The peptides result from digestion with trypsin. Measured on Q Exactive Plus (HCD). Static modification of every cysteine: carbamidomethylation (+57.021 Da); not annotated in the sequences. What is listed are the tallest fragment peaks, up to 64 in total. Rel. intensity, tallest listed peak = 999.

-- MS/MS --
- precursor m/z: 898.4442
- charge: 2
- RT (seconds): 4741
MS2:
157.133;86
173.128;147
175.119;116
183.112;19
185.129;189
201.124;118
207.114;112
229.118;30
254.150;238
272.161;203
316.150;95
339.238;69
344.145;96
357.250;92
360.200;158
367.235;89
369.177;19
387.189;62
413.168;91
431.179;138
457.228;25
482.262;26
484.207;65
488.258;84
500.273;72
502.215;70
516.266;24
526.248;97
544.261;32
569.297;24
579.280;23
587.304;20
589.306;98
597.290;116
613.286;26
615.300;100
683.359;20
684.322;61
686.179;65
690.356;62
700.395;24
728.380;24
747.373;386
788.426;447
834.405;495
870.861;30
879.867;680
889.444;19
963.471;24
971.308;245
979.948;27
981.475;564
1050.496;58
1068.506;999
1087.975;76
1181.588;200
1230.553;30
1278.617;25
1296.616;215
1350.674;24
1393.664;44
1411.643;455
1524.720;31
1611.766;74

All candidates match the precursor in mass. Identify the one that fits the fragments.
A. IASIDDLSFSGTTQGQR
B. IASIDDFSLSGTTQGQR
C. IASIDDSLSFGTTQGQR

It's A: IASIDDLSFSGTTQGQR.

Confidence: very strong, 99%
Ion assignments: a2 = 157.133, internal SI-CO = 173.128, y1 = 175.119, internal SI-H2O = 183.112, b2 = 185.129, internal SI = 201.124, internal ID = 229.118, b3-H2O = 254.150, b3 = 272.161, internal SID = 316.150, internal IDD = 344.145, y3 = 360.200, b4-H2O = 367.235, internal ASID = 387.189, internal SIDD = 431.179, internal IDDL = 457.228, b5-H2O = 482.262, y4 = 488.258, b5 = 500.273, y10-NH3++ = 526.248, a6 = 587.304, y5 = 589.306, b6-H2O = 597.290, b6 = 615.300, y6 = 690.356, b7 = 728.380, y7 = 747.373, y8 = 834.405, parent-H2O++ = 889.444, y9-H2O = 963.471, y9 = 981.475, y10-H2O = 1050.496, y10 = 1068.506, y11 = 1181.588, y12-H2O = 1278.617, y12 = 1296.616, y13 = 1411.643, y14 = 1524.720, y15 = 1611.766